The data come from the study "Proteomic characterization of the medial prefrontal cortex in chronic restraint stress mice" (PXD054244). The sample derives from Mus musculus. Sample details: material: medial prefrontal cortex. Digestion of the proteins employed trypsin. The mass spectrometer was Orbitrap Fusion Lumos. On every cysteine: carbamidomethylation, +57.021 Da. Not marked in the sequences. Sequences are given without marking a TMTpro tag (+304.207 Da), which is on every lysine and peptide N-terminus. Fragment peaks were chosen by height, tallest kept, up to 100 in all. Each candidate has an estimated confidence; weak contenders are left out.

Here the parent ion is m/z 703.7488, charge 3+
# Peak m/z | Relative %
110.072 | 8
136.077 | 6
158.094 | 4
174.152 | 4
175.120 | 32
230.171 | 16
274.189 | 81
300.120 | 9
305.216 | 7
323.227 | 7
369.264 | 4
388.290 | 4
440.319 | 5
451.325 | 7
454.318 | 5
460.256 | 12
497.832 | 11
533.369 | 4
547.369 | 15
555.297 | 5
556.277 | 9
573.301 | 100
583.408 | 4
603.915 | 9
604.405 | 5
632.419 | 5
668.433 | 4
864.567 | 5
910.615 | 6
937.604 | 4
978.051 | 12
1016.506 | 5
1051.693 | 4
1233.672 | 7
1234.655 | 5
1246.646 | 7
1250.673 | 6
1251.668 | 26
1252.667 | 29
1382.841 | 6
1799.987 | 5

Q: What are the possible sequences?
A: KGLSVLGASDPSDVR
Chance of being right: 99%
Other candidates: none in contention

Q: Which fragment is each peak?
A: 175.120 y1+, 274.189 y2+, 573.301 y5+, 1016.506 y10+, 369.264 b1++, 454.318 b3++, 497.832 b4++, 547.369 b5++, 603.915 b6++, 632.419 b7++, 158.094 y1-NH3+, 555.297 y5-H2O+, 556.277 y5-NH3+, 300.120 SDP internal, 305.216 tag ion

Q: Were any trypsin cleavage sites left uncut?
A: 1 found, after K1.